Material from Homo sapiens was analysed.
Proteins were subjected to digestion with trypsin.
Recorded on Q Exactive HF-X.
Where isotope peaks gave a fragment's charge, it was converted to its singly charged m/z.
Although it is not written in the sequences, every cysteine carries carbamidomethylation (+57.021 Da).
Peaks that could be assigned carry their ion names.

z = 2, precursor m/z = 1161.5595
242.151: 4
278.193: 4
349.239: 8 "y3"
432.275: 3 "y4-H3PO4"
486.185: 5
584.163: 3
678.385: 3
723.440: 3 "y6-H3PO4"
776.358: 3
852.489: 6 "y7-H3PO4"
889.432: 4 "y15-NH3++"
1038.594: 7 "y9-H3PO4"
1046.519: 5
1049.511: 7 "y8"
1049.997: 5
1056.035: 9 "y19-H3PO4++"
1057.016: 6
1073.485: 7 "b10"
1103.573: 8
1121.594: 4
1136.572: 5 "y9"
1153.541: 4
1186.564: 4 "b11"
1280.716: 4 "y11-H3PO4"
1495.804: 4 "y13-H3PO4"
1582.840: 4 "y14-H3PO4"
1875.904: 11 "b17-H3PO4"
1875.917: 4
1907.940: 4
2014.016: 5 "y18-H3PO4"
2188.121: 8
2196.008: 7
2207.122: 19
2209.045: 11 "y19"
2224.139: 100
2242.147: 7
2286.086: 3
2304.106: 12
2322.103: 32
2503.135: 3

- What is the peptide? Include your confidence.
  {"IPSTENSSQEISVEER[Label:13C(6)]T[Phospho]PTK[Label:2H(4)]": "95%"}